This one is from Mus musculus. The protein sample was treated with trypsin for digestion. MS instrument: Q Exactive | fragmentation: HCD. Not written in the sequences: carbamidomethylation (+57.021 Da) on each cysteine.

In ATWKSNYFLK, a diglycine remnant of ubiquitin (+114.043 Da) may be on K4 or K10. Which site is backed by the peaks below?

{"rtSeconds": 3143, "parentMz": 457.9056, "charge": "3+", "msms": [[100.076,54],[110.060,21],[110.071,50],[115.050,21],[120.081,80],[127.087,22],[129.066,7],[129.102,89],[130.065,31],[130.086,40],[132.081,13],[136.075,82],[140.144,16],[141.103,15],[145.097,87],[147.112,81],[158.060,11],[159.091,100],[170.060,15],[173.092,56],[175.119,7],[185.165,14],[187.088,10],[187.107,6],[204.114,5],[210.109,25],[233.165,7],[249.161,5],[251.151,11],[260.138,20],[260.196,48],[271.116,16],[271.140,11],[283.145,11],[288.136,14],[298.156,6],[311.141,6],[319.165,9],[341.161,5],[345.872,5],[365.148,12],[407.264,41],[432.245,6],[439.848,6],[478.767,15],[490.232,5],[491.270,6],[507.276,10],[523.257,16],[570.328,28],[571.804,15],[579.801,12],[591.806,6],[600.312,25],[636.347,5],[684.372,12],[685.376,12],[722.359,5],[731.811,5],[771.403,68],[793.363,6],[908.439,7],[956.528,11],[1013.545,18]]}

The modification is assigned to K4: ATWK(gg)SNYFLK. The signal assigned to y_1 at 147.112, y_2 at 260.196 and y_6 at 771.403 is compatible with K4 and not with K10.

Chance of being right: 0.99
Peak identities:
y_1 147.112
y_2 260.196
y_3 407.264
y_4 570.328
y_5 684.372
y_6 771.403
y_7 1013.545
y_7++ 507.276
y_8++ 600.312
b_2 173.092
y_1-H2O 129.102
y_1-NH3 130.086
b_3-H2O 341.161
a_2 145.097
int(TW-CO) 260.138
int(YF-CO) 283.145
int(TW) 288.136
int(YF) 311.141
int(SNY) 365.148
immonium F 120.081
immonium Y 136.075
immonium W 159.091